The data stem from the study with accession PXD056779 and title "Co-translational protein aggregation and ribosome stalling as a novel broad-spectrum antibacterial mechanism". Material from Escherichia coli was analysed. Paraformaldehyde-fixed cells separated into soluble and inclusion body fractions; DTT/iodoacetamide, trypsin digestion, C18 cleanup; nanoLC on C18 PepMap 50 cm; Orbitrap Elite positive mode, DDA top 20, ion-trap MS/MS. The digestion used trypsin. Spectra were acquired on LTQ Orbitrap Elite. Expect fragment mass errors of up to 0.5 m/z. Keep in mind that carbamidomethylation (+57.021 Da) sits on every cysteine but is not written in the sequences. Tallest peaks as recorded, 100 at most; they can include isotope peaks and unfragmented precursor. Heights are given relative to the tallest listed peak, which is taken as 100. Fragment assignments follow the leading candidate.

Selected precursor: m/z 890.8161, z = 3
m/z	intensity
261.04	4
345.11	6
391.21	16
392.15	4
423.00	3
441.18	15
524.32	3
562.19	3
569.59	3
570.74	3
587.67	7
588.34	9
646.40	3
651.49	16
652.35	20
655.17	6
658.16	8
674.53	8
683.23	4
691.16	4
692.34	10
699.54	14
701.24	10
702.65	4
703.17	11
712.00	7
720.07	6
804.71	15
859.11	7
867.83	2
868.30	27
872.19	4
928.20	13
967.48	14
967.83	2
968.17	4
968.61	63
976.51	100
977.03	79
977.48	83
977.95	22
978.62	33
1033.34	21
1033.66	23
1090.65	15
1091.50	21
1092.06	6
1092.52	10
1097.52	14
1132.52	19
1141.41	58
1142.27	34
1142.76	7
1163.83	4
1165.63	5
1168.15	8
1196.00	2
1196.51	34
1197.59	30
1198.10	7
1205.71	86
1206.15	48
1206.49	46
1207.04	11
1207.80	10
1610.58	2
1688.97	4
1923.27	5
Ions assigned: 261.04 (b2), 345.11 (y4-NH3), 588.34 (b5-H2O), 651.49 (y19+++), 701.24 (b6-H2O), 720.07 (y14++), 928.20 (y18++), 967.48 (y19-H2O++), 976.51 (y19++), 1033.34 (y20++), 1090.65 (y21++ or y11-H2O), 1091.50 (a10 or y11-NH3), 1132.52 (y22-H2O++ or y22-NH3++), 1141.41 (y22++), 1165.63 (y12), 1205.71 (y23++)
Ranking:
* FLETDIPVFGICLGHQLLALASGAK (90%)
PTMs: only the fixed ones; Molecular formula: C123H196N30O34S; Theoretical neutral mass: 2669.4251 Da; Mass error: +0.5 ppm; Explained intensity: 34%; Bond coverage: 7 of 24; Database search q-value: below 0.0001; From protein: Carbamoyl phosphate synthase small chain (carA, P0A6F2); Taxon: Escherichia coli; Neutral mass: 2669.426 Da